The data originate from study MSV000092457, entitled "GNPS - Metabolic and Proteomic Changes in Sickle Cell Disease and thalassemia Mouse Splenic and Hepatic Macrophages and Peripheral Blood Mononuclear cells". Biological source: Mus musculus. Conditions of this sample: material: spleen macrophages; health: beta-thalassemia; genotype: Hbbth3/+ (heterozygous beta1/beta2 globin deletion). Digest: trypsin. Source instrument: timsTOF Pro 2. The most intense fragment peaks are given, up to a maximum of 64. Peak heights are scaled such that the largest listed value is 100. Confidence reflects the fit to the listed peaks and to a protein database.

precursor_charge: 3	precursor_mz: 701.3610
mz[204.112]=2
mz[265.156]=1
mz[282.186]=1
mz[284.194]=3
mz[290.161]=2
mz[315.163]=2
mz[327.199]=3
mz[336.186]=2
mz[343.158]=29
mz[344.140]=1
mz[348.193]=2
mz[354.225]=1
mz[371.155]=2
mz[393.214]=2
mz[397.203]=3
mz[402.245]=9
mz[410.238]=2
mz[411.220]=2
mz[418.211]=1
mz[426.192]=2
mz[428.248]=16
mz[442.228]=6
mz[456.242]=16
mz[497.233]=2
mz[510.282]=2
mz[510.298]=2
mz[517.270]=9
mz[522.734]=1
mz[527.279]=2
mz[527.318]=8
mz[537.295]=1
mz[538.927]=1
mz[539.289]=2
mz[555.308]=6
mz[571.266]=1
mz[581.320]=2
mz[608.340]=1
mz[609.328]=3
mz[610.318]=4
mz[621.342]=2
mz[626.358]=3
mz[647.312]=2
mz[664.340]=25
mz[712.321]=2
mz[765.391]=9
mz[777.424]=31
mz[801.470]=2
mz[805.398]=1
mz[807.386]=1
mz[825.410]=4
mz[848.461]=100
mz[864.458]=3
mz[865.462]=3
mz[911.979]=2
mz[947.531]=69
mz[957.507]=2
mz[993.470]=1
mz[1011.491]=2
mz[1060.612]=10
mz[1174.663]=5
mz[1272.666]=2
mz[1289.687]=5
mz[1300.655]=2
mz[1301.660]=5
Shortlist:
  TNPEAQALWQVVGSSVIM[+15.9949]R (confidence 90%)
Formula: C91H148N26O29S | Monoisotopic mass: 2101.0626 Da | Error: -0.7 ppm | Explained intensity: 6% | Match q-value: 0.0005 | Measured neutral mass: 2101.061 Da
Matched peaks: 418.211 = y(3)-NH3, 537.295 = y(10)-H2O 2+, 621.342 = y(5), 712.321 = b(7), 765.391 = y(7), 825.410 = b(8), 864.458 = y(8), 865.462 = y(8) isotope, 993.470 = b(9)-H2O, 1011.491 = b(9)
Further peaks fit a co-eluting peptide: LDNLVAIFDINR/2 at m/z 701.89, with 343.158 = b(3), 402.245 = y(3), 456.242 = b(4), 517.270 = y(4), 664.340 = y(5), 777.424 = y(6), 848.461 = y(7), 947.531 = y(8), 1060.612 = y(9), 1174.663 = y(10), 1289.687 = y(11)